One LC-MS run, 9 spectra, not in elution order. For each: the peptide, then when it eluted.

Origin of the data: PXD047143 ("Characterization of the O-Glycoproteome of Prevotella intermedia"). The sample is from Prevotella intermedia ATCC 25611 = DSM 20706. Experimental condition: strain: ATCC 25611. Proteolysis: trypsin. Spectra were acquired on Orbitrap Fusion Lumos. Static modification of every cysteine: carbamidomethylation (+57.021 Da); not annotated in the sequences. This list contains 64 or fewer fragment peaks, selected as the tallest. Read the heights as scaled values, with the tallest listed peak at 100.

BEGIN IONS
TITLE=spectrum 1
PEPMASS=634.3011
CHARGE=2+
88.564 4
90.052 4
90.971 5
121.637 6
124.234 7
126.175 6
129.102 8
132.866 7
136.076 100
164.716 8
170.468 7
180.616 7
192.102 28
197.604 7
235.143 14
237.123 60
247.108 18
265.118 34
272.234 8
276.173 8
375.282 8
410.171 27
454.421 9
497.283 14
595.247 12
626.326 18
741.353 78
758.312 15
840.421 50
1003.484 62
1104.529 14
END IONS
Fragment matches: 129.102 (y1-H2O), 136.076 (imm Y), 237.123 (a2), 247.108 (b2-H2O), 265.118 (b2), 410.171 (b3-H2O), 497.283 (y5), 626.326 (y6), 741.353 (y7), 840.421 (y8), 1003.484 (y9), 1104.529 (y10)
Best match: YTYVDEGGHVK (secure, 99%)
Eluted at 22.3 min

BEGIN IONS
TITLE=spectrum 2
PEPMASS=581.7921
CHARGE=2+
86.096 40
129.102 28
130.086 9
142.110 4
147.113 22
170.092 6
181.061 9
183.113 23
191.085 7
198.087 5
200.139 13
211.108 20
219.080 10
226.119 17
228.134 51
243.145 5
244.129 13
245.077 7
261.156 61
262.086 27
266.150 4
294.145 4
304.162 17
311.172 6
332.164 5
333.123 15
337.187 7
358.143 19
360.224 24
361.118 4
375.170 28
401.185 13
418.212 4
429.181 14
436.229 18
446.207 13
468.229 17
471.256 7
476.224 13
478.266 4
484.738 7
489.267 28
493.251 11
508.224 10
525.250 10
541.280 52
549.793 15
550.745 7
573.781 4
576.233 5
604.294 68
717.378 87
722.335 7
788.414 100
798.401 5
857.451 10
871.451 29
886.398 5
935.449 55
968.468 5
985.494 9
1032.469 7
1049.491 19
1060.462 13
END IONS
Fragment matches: 86.096 (imm L/I), 129.102 (y1-H2O), 130.086 (y1-NH3), 147.113 (y1), 191.085 (int. M(ox)A-CO), 200.139 (a2), 211.108 (b2-NH3), 219.080 (int. M(ox)A), 228.134 (b2), 243.145 (y2-H2O), 244.129 (y2-NH3), 245.077 (int. DE), 261.156 (y2), 262.086 (int. NM(ox)), 311.172 (b3-CH4SO), 332.164 (int. M(ox)AL), 333.123 (int. NM(ox)A), 358.143 (b3-NH3), 360.224 (y3), 375.170 (b3), 418.212 (a4), 429.181 (b4-NH3), 436.229 (y8-CH4SO^2), 446.207 (b4), 468.229 (y8^2), 471.256 (y4-H2O), 489.267 (y4), 493.251 (y9-CH4SO^2), 525.250 (y9^2), 541.280 (b5-H2O), 549.793 (prec-CH4SO^2), 604.294 (y5), 717.378 (y6), 788.414 (y7), 871.451 (y8-CH4SO), 935.449 (y8), 985.494 (y9-CH4SO), 1032.469 (y9-NH3), 1049.491 (y9)
Best match: LNM(ox)ALDEVNK (secure, 99%)
Eluted at 25.3 min

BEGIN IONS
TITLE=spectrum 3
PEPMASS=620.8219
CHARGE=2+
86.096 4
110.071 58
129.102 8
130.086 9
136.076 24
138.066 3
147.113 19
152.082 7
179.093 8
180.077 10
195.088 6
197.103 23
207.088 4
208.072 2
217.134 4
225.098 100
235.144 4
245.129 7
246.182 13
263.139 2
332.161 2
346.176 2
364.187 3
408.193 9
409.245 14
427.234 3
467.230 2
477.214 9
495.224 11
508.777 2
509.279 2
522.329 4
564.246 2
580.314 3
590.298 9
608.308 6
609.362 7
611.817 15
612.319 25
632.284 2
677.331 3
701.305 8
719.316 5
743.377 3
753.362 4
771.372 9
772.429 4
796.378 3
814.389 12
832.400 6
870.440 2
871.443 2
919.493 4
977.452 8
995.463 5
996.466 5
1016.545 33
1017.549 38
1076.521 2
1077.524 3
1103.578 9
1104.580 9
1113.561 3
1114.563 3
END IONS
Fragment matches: 86.096 (imm L/I), 110.071 (imm H), 129.102 (y1-H2O), 130.086 (y1-NH3), 136.076 (imm Y), 147.113 (y1), 197.103 (a2), 207.088 (b2-H2O), 217.134 (int. PF-CO), 225.098 (b2), 235.144 (int. YV-CO), 245.129 (int. PF), 246.182 (y2), 263.139 (int. YV), 332.161 (int. SPF), 346.176 (int. YSI-H2O), 364.187 (int. YSI), 408.193 (int. PFY), 409.245 (y3), 495.224 (int. SPFY), 508.777 (y8^2), 509.279 (y8^2 iso1), 522.329 (y4), 608.308 (int. PFYSI), 609.362 (y5), 611.817 (prec-H2O^2), 632.284 (b5), 701.305 (b6-H2O), 719.316 (b6), 771.372 (int. PFYSIY), 772.429 (y6), 814.389 (b7-H2O), 832.400 (b7), 919.493 (y7), 977.452 (b8-H2O), 995.463 (b8), 996.466 (b8 iso1), 1016.545 (y8), 1017.549 (y8 iso1), 1076.521 (b9-H2O), 1103.578 (y9), 1104.580 (y9 iso1)
Best match: HSPFYSIYVK (secure, 99%)
Eluted at 31.6 min

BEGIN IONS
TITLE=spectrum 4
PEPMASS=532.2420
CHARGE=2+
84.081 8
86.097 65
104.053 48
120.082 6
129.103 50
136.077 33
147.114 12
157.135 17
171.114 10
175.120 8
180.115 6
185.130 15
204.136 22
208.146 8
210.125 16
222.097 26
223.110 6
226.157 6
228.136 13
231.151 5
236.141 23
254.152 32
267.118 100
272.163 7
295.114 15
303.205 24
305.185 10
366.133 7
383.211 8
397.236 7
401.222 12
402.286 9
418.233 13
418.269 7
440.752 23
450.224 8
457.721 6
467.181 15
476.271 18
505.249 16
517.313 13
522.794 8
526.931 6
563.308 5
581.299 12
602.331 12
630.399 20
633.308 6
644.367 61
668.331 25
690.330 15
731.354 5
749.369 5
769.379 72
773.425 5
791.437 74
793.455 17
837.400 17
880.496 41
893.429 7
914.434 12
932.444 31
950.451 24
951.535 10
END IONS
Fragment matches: 84.081 (imm K-NH3), 104.053 (imm M), 129.103 (y1-H2O), 136.077 (imm Y), 147.114 (y1), 204.136 (y2), 267.118 (a2), 295.114 (b2), 303.205 (y3), 366.133 (int. SYD), 418.233 (y4), 457.721 (y8-H2O^2), 467.181 (int. TSYD), 581.299 (y5), 668.331 (y6), 769.379 (y7), 914.434 (y8-H2O), 932.444 (y8)
Best match: MYTSYDVGK (secure, 99%)
Probably co-isolated: LASYLDKVR, charge 2, m/z 532.81; its peaks: 175.120 (y1), 185.130 (b2), 272.163 (b3), 402.286 (y3), 517.313 (y4), 630.399 (y5), 791.437 (b7), 880.496 (y7), 951.535 (y8)
Eluted at 26.2 min

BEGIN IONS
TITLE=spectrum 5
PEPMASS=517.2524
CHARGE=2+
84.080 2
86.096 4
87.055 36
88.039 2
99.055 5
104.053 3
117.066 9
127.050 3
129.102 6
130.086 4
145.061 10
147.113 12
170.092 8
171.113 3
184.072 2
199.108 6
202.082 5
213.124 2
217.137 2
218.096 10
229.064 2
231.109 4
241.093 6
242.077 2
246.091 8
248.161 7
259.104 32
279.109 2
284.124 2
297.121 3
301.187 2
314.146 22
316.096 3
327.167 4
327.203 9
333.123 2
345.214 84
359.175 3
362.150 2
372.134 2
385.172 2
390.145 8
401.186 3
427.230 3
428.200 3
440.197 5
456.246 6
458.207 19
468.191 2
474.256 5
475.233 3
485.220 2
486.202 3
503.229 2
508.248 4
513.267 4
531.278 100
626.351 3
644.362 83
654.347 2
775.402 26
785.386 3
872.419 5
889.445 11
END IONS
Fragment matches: 84.080 (imm K-NH3), 86.096 (imm L/I), 87.055 (imm N), 104.053 (imm M), 117.066 (a2), 127.050 (b2-H2O), 129.102 (y1-H2O), 130.086 (y1-NH3), 145.061 (b2), 147.113 (y1), 171.113 (int. LG), 184.072 (int. SN-H2O), 199.108 (int. PT), 202.082 (int. SN), 218.096 (int. NM-CO), 231.109 (a3), 241.093 (b3-H2O), 242.077 (b3-NH3), 246.091 (int. NM), 248.161 (y2), 259.104 (b3), 284.124 (int. GEP), 327.203 (y3-H2O), 333.123 (int. SNM), 345.214 (y3), 359.175 (int. NML), 362.150 (a4), 372.134 (b4-H2O), 385.172 (int. GEPT), 390.145 (b4), 456.246 (y4-H2O), 474.256 (y4), 475.233 (a5), 485.220 (b5-H2O), 486.202 (b5-NH3), 503.229 (b5), 508.248 (prec-H2O^2), 513.267 (y5-H2O), 531.278 (y5), 626.351 (y6-H2O), 644.362 (y6), 775.402 (y7), 872.419 (y8-NH3), 889.445 (y8)
Best match: GSNMLGEPTK (secure, 99%)
Eluted at 23.3 min

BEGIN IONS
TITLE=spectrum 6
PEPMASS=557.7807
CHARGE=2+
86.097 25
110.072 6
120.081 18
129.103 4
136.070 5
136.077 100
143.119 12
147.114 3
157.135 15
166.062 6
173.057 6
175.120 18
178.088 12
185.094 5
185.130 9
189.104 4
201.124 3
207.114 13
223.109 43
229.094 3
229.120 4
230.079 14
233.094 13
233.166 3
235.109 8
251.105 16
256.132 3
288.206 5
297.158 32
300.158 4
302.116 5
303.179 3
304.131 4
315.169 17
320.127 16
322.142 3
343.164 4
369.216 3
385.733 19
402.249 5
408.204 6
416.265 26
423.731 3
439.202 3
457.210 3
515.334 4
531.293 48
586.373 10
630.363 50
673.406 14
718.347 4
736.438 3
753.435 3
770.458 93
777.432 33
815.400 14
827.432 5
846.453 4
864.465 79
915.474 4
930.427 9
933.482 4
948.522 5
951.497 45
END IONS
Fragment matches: 86.097 (imm L/I), 120.081 (imm F), 136.077 (imm Y), 175.120 (y1), 201.124 (int. DL-CO), 207.114 (int. SF-CO), 223.109 (a2), 229.120 (int. DL), 233.094 (b2-H2O), 235.109 (int. SF), 251.105 (b2), 303.179 (y2), 304.131 (int. SSF-H2O), 320.127 (b3-H2O), 322.142 (int. SSF), 416.265 (y3), 423.731 (y7-H2O^2), 531.293 (y4), 630.363 (y5), 777.432 (y6), 846.453 (y7-H2O), 864.465 (y7), 933.482 (y8-H2O), 951.497 (y8)
Best match: YSSFVDLQR (secure, 99%)
Probably co-isolated: GDGIPSAIINR, charge 2, m/z 556.81; its peaks: 173.057 (b2), 230.079 (b3), 343.164 (b4), 402.249 (y3), 515.334 (y4), 586.373 (y5), 673.406 (y6), 770.458 (y7)
Eluted at 33.4 min

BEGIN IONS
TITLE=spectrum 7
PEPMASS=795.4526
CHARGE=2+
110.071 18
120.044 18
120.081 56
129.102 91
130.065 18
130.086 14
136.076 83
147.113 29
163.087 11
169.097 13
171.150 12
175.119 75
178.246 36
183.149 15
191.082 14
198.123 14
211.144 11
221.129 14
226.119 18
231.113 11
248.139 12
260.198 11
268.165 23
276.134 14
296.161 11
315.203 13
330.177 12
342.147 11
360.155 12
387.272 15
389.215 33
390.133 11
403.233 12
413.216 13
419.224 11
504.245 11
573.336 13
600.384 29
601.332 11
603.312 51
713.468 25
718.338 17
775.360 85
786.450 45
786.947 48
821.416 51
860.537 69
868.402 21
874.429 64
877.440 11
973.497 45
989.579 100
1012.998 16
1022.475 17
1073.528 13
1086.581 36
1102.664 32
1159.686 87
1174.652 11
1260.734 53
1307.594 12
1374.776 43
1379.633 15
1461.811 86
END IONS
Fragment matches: 120.081 (imm F), 175.119 (y1), 198.123 (b2-H2O), 330.177 (b3), 360.155 (int. SNTG), 387.272 (y3), 413.216 (b4-H2O), 504.245 (int. EFIN), 573.336 (a6), 600.384 (y5), 601.332 (b6), 713.468 (y6), 786.450 (prec-H2O^2), 786.947 (prec-NH3^2), 860.537 (y7), 877.440 (b8), 973.497 (b9-NH3), 989.579 (y8), 1102.664 (y9), 1159.686 (y10), 1260.734 (y11), 1374.776 (y12), 1461.811 (y13)
Best match: KSNTGLEFINVVIR (secure, 99%)
Eluted at 42.0 min

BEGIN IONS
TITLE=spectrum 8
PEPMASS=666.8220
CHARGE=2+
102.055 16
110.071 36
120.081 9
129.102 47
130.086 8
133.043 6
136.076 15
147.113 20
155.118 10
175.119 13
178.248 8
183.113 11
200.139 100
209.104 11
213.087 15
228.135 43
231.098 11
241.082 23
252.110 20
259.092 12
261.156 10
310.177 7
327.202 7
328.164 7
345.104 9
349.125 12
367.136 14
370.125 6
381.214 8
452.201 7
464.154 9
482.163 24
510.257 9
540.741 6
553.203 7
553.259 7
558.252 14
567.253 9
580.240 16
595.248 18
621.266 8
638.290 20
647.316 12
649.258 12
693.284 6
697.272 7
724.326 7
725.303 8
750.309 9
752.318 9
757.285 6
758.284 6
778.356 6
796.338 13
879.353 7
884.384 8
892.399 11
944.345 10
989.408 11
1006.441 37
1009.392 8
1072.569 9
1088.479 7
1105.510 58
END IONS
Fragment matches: 102.055 (imm E), 110.071 (imm H), 129.102 (y1-H2O), 130.086 (y1-NH3), 136.076 (imm Y), 147.113 (y1), 200.139 (a2), 228.135 (b2), 310.177 (y2), 327.202 (b3), 328.164 (int. VNN), 381.214 (y3), 510.257 (y4), 553.259 (y9^2), 647.316 (y5), 778.356 (y6), 892.399 (y7), 989.408 (y8-NH3), 1006.441 (y8), 1088.479 (y9-NH3), 1105.510 (y9)
Best match: NIVNNMHEAYK (secure, 99%)
Eluted at 24.2 min

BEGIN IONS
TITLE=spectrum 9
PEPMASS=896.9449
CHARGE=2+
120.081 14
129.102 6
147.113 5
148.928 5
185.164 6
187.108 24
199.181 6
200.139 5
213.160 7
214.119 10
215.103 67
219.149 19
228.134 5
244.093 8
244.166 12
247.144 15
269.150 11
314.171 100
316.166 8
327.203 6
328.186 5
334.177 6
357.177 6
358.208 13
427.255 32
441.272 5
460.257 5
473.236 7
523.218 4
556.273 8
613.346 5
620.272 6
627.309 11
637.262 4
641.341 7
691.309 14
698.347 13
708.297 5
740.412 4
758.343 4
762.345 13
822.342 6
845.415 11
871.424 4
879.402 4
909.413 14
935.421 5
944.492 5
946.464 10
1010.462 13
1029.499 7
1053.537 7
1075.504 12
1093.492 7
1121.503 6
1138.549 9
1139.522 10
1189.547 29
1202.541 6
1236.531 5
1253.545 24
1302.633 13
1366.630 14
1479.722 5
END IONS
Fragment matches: 120.081 (imm F), 129.102 (y1-H2O), 147.113 (y1), 185.164 (int. VL-CO), 187.108 (a2), 200.139 (int. IN-CO), 213.160 (int. VL), 215.103 (b2), 228.134 (int. IN), 244.093 (int. NE), 244.166 (y2), 314.171 (b3), 357.177 (int. INE), 358.208 (y3), 427.255 (b4), 473.236 (y4), 556.273 (y5-CH4SO), 620.272 (y5), 627.309 (y6-CH4SO), 691.309 (y6), 698.347 (y7-CH4SO), 762.345 (y7), 845.415 (y8-CH4SO), 909.413 (y8), 946.464 (y9-CH4SO), 1010.462 (y9), 1075.504 (y10-CH4SO), 1121.503 (y10-H2O), 1189.547 (y11-CH4SO), 1236.531 (y11-NH3), 1253.545 (y11), 1302.633 (b12-H2O), 1366.630 (y12), 1479.722 (y13)
Best match: DVVLINETFAAM(ox)DNPK (secure, 99%)
Eluted at 44.0 min